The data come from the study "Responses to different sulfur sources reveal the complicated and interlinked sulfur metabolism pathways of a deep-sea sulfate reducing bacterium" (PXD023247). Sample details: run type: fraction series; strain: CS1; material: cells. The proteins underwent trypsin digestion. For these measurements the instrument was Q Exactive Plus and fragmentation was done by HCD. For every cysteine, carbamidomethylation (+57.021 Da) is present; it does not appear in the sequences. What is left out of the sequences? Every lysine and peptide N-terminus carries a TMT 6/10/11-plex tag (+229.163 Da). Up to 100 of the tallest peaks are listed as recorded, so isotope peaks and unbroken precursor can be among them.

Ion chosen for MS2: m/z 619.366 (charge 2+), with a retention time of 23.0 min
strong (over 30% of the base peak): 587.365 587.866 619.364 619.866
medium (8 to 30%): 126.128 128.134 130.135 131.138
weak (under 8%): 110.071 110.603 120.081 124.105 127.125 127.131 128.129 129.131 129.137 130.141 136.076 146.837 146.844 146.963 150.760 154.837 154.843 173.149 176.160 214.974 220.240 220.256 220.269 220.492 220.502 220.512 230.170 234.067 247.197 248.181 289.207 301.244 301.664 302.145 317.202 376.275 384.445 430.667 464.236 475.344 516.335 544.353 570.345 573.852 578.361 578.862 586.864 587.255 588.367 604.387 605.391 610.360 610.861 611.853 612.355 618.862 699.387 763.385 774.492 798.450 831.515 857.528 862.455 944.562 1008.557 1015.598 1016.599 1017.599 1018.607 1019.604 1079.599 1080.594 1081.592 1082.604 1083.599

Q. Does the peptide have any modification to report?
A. Yes - oxidation on M2.

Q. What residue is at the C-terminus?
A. K = lysine.

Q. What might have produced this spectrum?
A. {"SM[+15.9949]GIEVK": "99%"}

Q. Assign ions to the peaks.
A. {"587.365": "y3-NH3", "619.364": "precursor++", "619.866": "precursor++ M+1", "130.135": "reporter ion", "126.128": "reporter ion", "128.134": "reporter ion", "131.138": "reporter ion", "127.125": "reporter ion", "230.170": "intact tag", "376.275": "y1", "130.141": "reporter ion", "610.360": "precursor-H2O++", "475.344": "y2", "289.207": "a1", "317.202": "b1", "129.131": "reporter ion", "604.387": "y3", "763.385": "b5", "774.492": "y5", "699.387": "b5-CH4SO", "862.455": "b6", "610.861": "precursor-H2O++ M+1", "857.528": "y6-CH4SO", "127.131": "reporter ion", "464.236": "b2", "128.129": "reporter ion", "129.137": "reporter ion", "570.345": "b4-CH4SO", "588.367": "y3-NH3 M+1", "605.391": "y3 M+1"}

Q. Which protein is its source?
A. Large ribosomal subunit protein uL11 (rplK, A0A6P1ZJY9), residues 134 to 140.